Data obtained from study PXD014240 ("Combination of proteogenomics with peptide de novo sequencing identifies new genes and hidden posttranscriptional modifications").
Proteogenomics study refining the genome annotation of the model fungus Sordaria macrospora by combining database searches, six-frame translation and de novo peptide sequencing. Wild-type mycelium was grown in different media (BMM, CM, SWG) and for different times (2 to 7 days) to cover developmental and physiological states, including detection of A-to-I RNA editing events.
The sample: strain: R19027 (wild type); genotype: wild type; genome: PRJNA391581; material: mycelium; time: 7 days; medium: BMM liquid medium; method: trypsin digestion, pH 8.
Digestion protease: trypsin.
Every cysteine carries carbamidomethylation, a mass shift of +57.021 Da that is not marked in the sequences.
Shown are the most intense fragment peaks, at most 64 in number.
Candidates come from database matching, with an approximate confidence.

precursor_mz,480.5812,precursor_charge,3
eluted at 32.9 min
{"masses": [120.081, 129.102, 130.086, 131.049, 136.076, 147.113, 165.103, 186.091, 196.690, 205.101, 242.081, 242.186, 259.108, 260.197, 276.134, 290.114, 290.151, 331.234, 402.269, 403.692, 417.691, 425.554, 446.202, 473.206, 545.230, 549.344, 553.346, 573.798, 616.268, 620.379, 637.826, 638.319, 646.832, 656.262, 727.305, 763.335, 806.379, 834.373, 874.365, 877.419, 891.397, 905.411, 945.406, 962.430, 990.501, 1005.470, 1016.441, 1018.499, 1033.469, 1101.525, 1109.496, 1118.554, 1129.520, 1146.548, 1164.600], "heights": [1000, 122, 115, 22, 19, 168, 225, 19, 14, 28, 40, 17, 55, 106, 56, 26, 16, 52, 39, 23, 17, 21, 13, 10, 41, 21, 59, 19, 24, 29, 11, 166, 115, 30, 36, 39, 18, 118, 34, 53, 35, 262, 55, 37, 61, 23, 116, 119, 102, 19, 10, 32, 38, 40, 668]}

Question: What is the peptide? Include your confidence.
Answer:
#1 FQGSREDAFAALK, probability 99%

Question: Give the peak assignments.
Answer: 120.081 F immonium, 1164.600 y11, 147.113 y1, 129.102 y1-H2O, 130.086 y1-NH3, 646.832 y12^2+, 260.197 y2, 276.134 b2, 259.108 b2-NH3, 331.234 y3, 402.269 y4, 891.397 b8, 874.365 b8-NH3, 620.379 y6, 549.344 y5, 573.798 y11-H2O^2+, 242.186 y2-H2O, 290.151 int. AFA, 446.202 b8^2+, 637.826 y12-H2O^2+, 1109.496 b10

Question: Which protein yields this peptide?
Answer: Superoxide dismutase (SMACR_03915, A0A8S9A464), residues 232 to 244.

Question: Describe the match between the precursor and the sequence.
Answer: m/z (calc) = 480.5808; error = +0.9 ppm.